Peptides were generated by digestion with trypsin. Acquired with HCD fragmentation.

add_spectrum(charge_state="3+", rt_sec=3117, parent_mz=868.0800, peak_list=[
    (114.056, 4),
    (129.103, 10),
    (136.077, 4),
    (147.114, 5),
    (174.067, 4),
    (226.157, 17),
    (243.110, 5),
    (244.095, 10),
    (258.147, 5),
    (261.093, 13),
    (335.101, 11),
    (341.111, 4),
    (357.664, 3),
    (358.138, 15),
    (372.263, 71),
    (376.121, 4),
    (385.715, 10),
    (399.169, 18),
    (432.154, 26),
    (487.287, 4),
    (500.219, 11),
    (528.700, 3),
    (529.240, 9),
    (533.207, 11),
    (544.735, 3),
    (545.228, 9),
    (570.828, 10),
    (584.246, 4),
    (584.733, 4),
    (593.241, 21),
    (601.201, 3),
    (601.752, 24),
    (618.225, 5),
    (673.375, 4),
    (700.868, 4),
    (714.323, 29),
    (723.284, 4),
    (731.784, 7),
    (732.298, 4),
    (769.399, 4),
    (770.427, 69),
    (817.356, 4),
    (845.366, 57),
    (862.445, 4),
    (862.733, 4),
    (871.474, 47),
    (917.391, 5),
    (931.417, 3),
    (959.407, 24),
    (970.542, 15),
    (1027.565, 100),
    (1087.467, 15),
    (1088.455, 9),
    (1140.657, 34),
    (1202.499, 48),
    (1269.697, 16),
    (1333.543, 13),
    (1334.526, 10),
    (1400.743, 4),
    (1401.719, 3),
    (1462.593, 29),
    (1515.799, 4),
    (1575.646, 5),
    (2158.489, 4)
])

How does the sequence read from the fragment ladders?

Precursor m/z 868.0800 at 3+ works out to 2601.218 Da neutral mass.

y series, C-terminal residue first, counted from water plus a proton (19.018):
y1 147.114: +128.096 = K
y3 372.263: +225.149 = a gap consistent with K + P
y4 487.287: +115.024 = D
y5 673.375: +186.088 = W
y6 770.427: +97.052 = P
y7 871.474: +101.047 = T
y8 970.542: +99.068 = V
y9 1027.565: +57.023 = G
y10 1140.657: +113.092 = L/I
y11 1269.697: +129.040 = E
y12 1400.743: +131.046 = M
Delta mass, final y ion to intact peptide (MH+): 1201.48 = a gap, left open

b ladder, starting at 1.007 for a proton, read from the N-terminus:
b1 114.056: +113.049 = A with the terminal +42.01
b? 529.240: +415.184 = a gap, left open
b? 714.323: +185.083 = a gap consistent with A + N, or G + Q
b? 845.366: +131.043 = M
b? 959.407: +114.041 = N
b? 1087.467: +128.060 = Q
b? 1202.499: +115.032 = D
b? 1333.543: +131.044 = M
b? 1462.593: +129.050 = E

These singly charged ions give only part of the sequence: (+42.01)-A<gap 415.184><gap 185.083>MNQDMELGVTPWD<gap 225.149>K. Any L could be I.

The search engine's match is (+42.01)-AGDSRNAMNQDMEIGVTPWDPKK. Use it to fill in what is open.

GDSR accounts for the 415.184 gap (calc. 415.182).
NA accounts for the 185.083 gap (calc. 185.080).
PK accounts for the 225.149 gap (calc. 225.148).
Its calculated mass is 2601.195 Da, and the precursor gives 2601.218.

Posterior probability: 99%
What each peak is: 114.056 -> b1 | 129.103 -> y1-H2O | 147.114 -> y1 | 226.157 -> internal PK | 243.110 -> internal NQ | 244.095 -> internal QD | 258.147 -> internal GVT | 261.093 -> internal ME | 357.664 -> b7²⁺ | 358.138 -> internal NQD | 372.263 -> y3 | 376.121 -> internal DME | 385.715 -> y6²⁺ | 399.169 -> internal PWD | 487.287 -> y4 | 500.219 -> internal TPWD | 529.240 -> b5 | 570.828 -> y10²⁺ | 593.241 -> b11-NH3²⁺ | 601.752 -> b11²⁺ | 673.375 -> y5 | 700.868 -> y12²⁺ | 714.323 -> b7 | 723.284 -> b13-NH3²⁺ | 770.427 -> y6 | 845.366 -> b8 | 871.474 -> y7 | 931.417 -> a9 | 959.407 -> b9 | 970.542 -> y8 | 1027.565 -> y9 | 1087.467 -> b10 | 1140.657 -> y10 | 1202.499 -> b11 | 1269.697 -> y11 | 1333.543 -> b12 | 1400.743 -> y12 | 1462.593 -> b13